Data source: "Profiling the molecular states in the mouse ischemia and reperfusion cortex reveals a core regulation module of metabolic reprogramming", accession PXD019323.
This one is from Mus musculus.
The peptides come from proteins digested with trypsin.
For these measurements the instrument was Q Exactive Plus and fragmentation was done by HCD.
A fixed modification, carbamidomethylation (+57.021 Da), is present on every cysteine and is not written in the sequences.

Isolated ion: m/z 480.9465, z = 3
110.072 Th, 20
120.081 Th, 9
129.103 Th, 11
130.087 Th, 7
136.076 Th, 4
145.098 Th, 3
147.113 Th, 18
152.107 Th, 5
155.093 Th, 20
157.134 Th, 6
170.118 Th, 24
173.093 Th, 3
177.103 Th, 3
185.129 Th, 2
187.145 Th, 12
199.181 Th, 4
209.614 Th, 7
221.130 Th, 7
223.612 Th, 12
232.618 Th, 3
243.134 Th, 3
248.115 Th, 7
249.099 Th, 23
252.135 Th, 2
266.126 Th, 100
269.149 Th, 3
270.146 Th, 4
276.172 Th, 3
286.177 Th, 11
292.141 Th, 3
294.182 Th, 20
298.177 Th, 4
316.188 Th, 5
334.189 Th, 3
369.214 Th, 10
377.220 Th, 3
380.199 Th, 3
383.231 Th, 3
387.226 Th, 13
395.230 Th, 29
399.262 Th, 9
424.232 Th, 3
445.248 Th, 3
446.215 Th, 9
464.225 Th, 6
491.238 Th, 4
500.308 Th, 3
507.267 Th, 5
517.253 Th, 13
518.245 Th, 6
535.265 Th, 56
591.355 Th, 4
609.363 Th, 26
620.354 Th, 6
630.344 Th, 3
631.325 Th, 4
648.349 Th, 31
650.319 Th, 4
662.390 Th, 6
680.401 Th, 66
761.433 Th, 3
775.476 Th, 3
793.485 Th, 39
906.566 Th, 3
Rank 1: HQPTAIIAK[+86.0368]TFK, 90%
Molecular formula: C67H109N17O18
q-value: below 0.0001
From protein: Transketolase (Tkt, P40142)
Measured neutral mass: 1439.818 Da
Order not fixed by the main ion series: H1-Q2, P3-T4
Fragment matches:
- y1, 147.11
- y2, 294.18
- y3, 395.23
- y4, 609.36
- y5, 680.40
- y6, 793.49
- y7, 906.57
- b2, 266.13
- b4, 464.23
- b4^2+, 232.62
- b5, 535.27
- b6, 648.35
- b7, 761.43
- y1-H2O, 129.10
- y1-NH3, 130.09
- y2-H2O, 276.17
- y3-H2O, 377.22
- y4-H2O, 591.36
- y5-H2O, 662.39
- y6-H2O, 775.48
- b2-H2O, 248.12
- b2-NH3, 249.10
- b4-H2O, 446.22
- b4-H2O^2+, 223.61
- b5-H2O, 517.25
- b6-H2O, 630.34
- b6-NH3, 631.33
- a5, 507.27
- a6, 620.35
- TA-CO internal, 145.10
- AI-CO internal, 157.13
- TA internal, 173.09
- AI internal, 185.13
- PTA-H2O internal, 252.14
- PTA internal, 270.15
- AK[+86.0368] internal, 286.18
- K[+86.0368]T-H2O internal, 298.18
- K[+86.0368]T internal, 316.19
- AK[+86.0368]T-H2O internal, 369.21
- PTAI internal, 383.23
- AK[+86.0368]T internal, 387.23
- IAK[+86.0368] internal, 399.26
- IAK[+86.0368]T internal, 500.31
- imm(H), 110.07
- imm(F), 120.08